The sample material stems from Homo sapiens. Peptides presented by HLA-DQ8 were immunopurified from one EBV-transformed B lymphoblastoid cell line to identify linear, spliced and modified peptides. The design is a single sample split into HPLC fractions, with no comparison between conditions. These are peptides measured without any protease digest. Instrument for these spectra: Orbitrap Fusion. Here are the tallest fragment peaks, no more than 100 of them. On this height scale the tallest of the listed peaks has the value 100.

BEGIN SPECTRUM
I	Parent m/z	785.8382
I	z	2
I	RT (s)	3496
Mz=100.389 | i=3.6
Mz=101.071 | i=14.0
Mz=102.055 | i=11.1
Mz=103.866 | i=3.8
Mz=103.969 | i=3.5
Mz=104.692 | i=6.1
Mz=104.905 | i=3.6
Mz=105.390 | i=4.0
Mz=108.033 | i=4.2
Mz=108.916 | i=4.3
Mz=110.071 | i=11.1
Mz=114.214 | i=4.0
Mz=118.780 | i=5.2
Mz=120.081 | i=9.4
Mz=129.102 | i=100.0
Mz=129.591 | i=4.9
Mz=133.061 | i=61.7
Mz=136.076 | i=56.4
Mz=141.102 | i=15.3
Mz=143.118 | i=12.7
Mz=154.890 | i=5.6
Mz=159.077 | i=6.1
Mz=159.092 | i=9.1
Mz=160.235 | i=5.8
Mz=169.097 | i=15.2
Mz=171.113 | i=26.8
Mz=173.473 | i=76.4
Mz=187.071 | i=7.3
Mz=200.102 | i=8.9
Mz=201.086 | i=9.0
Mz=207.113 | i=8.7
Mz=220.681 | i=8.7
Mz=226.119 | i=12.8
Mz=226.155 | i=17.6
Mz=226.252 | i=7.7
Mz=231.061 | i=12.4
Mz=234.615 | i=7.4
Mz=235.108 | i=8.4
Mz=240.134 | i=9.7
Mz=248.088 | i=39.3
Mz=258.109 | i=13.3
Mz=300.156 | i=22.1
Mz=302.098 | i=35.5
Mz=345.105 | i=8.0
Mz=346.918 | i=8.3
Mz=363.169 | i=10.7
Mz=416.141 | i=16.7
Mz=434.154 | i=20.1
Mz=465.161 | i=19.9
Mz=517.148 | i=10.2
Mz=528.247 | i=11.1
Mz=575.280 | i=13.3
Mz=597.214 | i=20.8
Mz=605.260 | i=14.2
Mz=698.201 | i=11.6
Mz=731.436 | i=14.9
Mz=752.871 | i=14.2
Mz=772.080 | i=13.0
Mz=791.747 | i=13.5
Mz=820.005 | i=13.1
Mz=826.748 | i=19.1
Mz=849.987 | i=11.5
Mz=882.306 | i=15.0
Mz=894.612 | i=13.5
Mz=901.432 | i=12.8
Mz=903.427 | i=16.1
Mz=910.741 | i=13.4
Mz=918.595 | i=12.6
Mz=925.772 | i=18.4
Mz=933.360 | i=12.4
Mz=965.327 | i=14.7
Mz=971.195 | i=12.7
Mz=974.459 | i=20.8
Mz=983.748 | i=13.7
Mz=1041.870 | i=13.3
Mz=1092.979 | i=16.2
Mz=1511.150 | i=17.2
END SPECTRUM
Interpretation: AVEFQEAQAYADDN [very high, 99%]
Mods: none
Protein: Ras-related protein Rab-5C (RAB5C, P51148)
Precursor neutral mass: 1569.662 Da
Interpreted peaks: 101.071 is immonium Q, 102.055 is immonium E, 120.081 is immonium F, 133.061 is y1, 136.076 is immonium Y, 143.118 is a2, 171.113 is b2, 231.061 is y2-NH3, 248.088 is y2, 300.156 is b3, 302.098 is int(ADD), 345.105 is y3-H2O, 363.169 is int(QAY), 416.141 is y4-H2O, 434.154 is y4, 465.161 is int(YADD), 575.280 is b5, 597.214 is y5, 903.427 is b8, 974.459 is b9